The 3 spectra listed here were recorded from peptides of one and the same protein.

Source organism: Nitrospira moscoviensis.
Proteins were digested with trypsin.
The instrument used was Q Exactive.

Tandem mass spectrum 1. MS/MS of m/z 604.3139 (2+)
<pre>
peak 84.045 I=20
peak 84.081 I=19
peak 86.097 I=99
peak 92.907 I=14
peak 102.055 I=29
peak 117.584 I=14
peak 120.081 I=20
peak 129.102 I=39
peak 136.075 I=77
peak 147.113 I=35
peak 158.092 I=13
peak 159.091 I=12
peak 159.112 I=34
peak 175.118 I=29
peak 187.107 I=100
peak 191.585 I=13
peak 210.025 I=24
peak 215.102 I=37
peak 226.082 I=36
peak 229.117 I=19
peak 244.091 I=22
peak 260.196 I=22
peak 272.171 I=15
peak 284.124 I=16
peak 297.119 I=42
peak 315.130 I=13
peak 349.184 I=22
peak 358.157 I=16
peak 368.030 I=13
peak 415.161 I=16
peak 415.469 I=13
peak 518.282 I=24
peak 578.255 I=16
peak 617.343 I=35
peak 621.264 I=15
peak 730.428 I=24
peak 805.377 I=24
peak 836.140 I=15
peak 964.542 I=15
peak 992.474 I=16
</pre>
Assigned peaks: 84.045 is imm(E-H2O) | 84.081 is imm(K-NH3) | 86.097 is imm(L/I) | 102.055 is a1 | 129.102 is y1-H2O | 136.075 is imm(Y) | 147.113 is y1 | 226.082 is b2-H2O | 229.117 is VE internal | 244.091 is b2 | 260.196 is y2 | 297.119 is b3-H2O | 315.130 is b3 | 358.157 is VEE internal | 518.282 is y4 | 617.343 is y5 | 730.428 is y6 | 964.542 is y8
Ranking: {"ENAYLVEELK": "99%"}

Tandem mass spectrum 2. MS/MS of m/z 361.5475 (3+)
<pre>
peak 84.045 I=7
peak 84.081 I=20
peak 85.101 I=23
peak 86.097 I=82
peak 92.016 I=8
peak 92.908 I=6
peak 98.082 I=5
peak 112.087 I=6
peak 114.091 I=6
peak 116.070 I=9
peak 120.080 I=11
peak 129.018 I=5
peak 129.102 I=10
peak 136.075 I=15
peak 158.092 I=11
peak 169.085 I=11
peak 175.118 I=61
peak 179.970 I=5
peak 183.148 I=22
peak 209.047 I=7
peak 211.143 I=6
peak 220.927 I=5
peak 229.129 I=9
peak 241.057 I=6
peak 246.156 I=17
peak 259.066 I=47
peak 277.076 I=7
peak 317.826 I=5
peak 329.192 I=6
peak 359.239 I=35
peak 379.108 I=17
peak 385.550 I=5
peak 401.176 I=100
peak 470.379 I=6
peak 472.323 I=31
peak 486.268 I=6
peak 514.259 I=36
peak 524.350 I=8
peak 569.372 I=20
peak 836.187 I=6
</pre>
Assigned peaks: 84.045 is imm(E-H2O) | 86.097 is imm(L/I) | 112.087 is imm(R-NH3) | 158.092 is y1-NH3 | 175.118 is y1 | 183.148 is IP-CO internal | 211.143 is IP internal | 229.129 is y2-NH3 | 246.156 is y2 | 359.239 is y3 | 401.176 is b3 | 472.323 is y4 | 486.268 is a4 | 514.259 is b4 | 569.372 is y5
Ranking: {"REDIPLLAR": "99%"}

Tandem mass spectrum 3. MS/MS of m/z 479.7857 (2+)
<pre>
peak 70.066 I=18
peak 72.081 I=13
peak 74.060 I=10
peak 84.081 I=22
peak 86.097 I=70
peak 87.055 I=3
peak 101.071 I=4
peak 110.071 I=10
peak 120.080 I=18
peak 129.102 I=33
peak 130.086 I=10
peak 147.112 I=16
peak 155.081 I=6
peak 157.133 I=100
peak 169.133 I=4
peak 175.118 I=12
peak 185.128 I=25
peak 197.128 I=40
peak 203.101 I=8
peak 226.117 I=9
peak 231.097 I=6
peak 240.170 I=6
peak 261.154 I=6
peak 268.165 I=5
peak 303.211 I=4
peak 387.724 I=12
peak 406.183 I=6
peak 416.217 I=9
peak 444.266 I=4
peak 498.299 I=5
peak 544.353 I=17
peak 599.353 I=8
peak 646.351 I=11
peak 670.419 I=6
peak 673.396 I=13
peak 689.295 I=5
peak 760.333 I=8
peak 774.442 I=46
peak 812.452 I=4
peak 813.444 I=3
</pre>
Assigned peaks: 74.060 is imm(T) | 84.081 is imm(K-NH3) | 86.097 is imm(L/I) | 101.071 is imm(Q) | 129.102 is y1-H2O | 130.086 is y1-NH3 | 147.112 is y1 | 157.133 is a2 | 185.128 is b2 | 203.101 is TE-CO internal | 231.097 is TE internal | 268.165 is b3-H2O | 303.211 is y2 | 387.724 is y6²⁺ | 444.266 is y7²⁺ | 544.353 is y4 | 673.396 is y5 | 774.442 is y6 | 812.452 is b7
Ranking: {"AITEQIRK": "99%"}

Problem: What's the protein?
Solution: Nif-specific regulatory protein NifA (nifA, A0A0K2GIZ6).

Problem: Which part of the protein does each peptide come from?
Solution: AITEQIRK (30-37), ENAYLVEELK (181-190), REDIPLLAR (373-381).

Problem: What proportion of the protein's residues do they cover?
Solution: That is 27 of 508 residues, so 5%.